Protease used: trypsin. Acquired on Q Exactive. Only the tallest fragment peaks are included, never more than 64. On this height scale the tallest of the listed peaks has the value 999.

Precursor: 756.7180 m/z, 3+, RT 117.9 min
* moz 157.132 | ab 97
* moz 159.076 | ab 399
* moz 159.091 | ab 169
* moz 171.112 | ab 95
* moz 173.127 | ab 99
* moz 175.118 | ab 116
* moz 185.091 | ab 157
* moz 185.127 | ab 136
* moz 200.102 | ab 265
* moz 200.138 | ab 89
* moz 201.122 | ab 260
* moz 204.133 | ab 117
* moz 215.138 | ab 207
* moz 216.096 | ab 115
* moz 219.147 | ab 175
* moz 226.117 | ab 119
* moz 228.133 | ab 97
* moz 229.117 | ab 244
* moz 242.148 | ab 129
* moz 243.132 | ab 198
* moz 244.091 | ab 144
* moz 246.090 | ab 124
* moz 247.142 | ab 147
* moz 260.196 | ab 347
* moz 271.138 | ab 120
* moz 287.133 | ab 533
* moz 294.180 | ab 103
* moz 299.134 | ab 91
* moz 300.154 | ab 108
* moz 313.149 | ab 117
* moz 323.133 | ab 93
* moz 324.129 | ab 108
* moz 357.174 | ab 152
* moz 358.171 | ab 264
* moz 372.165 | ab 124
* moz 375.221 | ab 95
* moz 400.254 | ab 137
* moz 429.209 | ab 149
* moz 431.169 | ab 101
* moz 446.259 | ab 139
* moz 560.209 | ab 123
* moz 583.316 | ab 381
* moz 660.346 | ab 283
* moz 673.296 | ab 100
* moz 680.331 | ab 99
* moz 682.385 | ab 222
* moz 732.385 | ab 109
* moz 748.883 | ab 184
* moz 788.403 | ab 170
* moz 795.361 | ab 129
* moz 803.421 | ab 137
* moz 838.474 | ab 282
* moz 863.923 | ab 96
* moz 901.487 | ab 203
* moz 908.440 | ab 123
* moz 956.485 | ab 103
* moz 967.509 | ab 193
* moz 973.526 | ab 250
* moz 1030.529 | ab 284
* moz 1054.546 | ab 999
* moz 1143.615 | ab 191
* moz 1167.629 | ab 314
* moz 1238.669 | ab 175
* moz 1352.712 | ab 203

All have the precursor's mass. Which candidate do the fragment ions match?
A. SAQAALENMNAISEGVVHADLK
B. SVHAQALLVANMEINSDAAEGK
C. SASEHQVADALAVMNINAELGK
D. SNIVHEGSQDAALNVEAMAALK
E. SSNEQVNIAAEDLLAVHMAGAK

Candidate A.

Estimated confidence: 99%
Fragment assignments: y2 (260.196), y3 (375.221), y4 (446.259), y5 (583.316), y6 (682.385), y8 (838.474), y9 (967.509), y10 (1054.546), y11 (1167.629), y12 (1238.669), y13 (1352.712), y16²⁺ (863.923), b2 (159.076), b3 (287.133), b4 (358.171), b5 (429.209), int AL-CO (157.132), int IS-CO (173.127), int AL (185.127), int AQ (200.102), int IS (201.122), int LE-CO (215.138), int EN-CO (216.096), int DL (229.117), int LE (243.132), int EN (244.091), int NM (246.090), int AQA (271.138), int ADL (300.154), int HAD (324.129), int LEN (357.174), int NMNA (431.169)